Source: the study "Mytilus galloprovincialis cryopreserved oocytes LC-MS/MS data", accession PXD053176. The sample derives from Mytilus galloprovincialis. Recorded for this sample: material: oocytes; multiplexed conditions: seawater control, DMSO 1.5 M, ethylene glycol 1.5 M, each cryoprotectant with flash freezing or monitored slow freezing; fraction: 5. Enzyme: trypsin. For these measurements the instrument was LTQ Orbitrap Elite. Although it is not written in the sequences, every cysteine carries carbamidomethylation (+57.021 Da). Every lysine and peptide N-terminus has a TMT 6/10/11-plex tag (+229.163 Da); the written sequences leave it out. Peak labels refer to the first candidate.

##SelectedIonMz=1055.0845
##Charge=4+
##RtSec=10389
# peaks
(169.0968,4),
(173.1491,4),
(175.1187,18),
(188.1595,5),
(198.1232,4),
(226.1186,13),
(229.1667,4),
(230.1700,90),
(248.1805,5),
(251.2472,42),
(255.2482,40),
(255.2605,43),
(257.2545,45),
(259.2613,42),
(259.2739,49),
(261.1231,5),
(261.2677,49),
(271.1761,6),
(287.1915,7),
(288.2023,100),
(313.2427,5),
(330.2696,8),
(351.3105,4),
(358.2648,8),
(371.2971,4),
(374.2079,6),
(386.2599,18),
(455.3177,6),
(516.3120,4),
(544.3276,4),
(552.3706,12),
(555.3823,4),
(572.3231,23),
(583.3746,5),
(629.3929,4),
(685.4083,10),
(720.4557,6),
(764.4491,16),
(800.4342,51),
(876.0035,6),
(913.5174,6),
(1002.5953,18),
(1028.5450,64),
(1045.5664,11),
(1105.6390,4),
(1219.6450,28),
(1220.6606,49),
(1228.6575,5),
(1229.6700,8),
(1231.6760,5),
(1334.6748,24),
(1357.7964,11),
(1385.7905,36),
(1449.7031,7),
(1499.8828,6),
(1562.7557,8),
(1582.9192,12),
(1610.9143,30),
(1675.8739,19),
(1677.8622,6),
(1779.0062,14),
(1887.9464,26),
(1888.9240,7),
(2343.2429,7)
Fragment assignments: y1+ (175.1187); y2+ (288.2023); y4+ (516.3120); y5+ (629.3929); y8+ (1002.5953); y10+ (1219.6450); y11+ (1334.6748); y12+ (1449.7031); y14+ (1675.8739); y16+ (1887.9464); b1+ (287.1915); b2+ (386.2599); b4+ (572.3231); b5+ (685.4083); b6+ (800.4342); b7+ (913.5174); b8+ (1028.5450); b9+ (1385.7905); b11+ (1610.9143); b13+ (1779.0062); y2-NH3+ (271.1761); a2+ (358.2648); a4+ (544.3276); a11+ (1582.9192); int PA (169.0968); int PQ-CO (198.1232); int PQ (226.1186); int PY (261.1231); int PYL (374.2079); int KP (455.3177); int PPK (552.3706); int KPQ (583.3746); int PAPPK (720.4557); int PPKPD (764.4491); intact tag (230.1700)
Best hit: GVGEIDIDKPQPAPPKPDLLDDGCPYLLLDIR (99%)
Formula: C182[13C]12H313N42[15N]3O56S
Calculated monoisotopic mass: 4216.3062 Da
Precursor error: +0.6 ppm
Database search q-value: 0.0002
Precursor neutral mass: 4216.309 Da
Residues the ladder does not order: G3-E4, P10-Q11, P12-A13, P14-K16, P17-D18, G23-C24, P25-L27, L29-D30